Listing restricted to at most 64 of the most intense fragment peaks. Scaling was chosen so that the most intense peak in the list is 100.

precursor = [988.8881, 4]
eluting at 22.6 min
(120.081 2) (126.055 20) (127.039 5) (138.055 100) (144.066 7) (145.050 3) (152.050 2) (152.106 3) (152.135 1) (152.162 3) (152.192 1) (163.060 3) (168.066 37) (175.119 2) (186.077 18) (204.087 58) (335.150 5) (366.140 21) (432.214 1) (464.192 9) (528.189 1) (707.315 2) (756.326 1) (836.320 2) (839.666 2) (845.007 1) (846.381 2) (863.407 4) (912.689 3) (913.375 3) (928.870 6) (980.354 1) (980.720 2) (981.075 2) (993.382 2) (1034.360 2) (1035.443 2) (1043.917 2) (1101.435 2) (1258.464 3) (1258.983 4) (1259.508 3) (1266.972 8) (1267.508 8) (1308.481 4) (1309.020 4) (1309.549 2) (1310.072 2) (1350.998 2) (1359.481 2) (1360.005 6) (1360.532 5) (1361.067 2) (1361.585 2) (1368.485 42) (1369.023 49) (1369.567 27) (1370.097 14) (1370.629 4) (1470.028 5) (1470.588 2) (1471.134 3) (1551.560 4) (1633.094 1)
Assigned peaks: {"175.119": "y1", "335.150": "y2", "464.192": "y3", "707.315": "y5", "863.407": "y6", "432.214": "y6++", "756.326": "y12++", "836.320": "y13++", "928.870": "y15++", "993.382": "y16++", "1043.917": "y17++", "1035.443": "b18++", "846.381": "y6-NH3", "138.055": "HexNAc fragment oxonium", "144.066": "HexNAc fragment oxonium", "168.066": "HexNAc-2H2O oxonium", "186.077": "HexNAc-H2O oxonium", "204.087": "HexNAc oxonium", "366.140": "HexHexNAc oxonium", "528.189": "Hex2HexNAc oxonium", "845.007": "Y0+++", "912.689": "Y1+++", "120.081": "immonium F"}
ID: FAN[+1419.5022]NTEGQC[+57.0215]GTC[+57.0215]TNDRKDEC[+57.0215]R (high, 90%)
PTMs: an N-glycan of composition HexNAc3Hex5 on N3, carbamidomethylation on C9, carbamidomethylation on C12 and carbamidomethylation on C20
Matched intensity: 52%
Bond coverage: 10 of 20
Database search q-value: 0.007
From protein: Mucin-5AC (MUC5AC, P98088)
Observed mass: 3951.523 Da
Order taken from the database: F1-N4, G7-Q8, G10-D15, K17-D18

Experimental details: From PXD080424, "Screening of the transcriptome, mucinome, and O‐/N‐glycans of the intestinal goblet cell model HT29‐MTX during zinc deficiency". Sample source (organism): Homo sapiens. The digest was prepared with trypsin. Instrument: Orbitrap Eclipse, HCD.